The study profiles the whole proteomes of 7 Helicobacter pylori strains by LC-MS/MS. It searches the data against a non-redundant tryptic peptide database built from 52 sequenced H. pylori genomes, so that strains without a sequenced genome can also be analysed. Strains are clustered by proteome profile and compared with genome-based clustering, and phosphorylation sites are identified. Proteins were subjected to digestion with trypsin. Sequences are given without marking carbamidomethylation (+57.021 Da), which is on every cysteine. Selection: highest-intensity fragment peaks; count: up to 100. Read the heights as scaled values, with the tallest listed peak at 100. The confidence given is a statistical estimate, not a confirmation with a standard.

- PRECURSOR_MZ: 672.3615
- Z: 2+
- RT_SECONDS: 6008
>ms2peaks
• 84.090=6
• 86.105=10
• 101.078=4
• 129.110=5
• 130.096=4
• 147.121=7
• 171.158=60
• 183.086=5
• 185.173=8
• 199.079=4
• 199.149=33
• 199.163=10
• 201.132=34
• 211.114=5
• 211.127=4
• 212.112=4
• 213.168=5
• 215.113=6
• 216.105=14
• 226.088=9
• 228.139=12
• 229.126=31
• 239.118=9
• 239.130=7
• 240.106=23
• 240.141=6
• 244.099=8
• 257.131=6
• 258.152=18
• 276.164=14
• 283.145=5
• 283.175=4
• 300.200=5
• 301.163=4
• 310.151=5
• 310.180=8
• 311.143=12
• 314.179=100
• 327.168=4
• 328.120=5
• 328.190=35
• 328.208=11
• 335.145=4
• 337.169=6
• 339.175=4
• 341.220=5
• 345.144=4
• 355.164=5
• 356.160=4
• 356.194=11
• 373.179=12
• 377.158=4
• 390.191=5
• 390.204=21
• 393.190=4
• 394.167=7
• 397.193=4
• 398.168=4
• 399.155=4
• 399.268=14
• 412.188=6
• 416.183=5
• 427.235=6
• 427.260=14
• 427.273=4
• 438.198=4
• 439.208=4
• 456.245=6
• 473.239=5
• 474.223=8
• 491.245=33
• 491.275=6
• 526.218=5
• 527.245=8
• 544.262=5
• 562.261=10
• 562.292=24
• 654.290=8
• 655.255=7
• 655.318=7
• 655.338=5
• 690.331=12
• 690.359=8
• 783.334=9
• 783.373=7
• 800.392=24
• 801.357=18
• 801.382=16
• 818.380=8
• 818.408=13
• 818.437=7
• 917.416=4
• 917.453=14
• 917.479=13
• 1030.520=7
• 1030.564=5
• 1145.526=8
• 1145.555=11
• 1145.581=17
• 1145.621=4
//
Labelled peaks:
276.164	y2
390.204	y3
491.245	y4
562.292	y5
690.331	y6
818.408	y7
917.479	y8
1030.564	y9
1145.581	y10
199.149	b2
314.179	b3
427.260	b4
258.152	y2-H2O
373.179	y3-NH3
473.239	y4-H2O
474.223	y4-NH3
337.169	y6-NH3^2
800.392	y7-H2O
801.382	y7-NH3
Proposed sequence: VVDLVQQATNEK [near certain, 99%]
Formula: C57H98N16O21
Calculated mass: 1342.7092 Da
Precursor mass error: -0.6 ppm
Intensity explained: 36%
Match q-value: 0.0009
Protein: Cadmium, zinc and cobalt-transporting ATPase (cadA, Q59465)
Location: 281-292
Protein's organism: Helicobacter pylori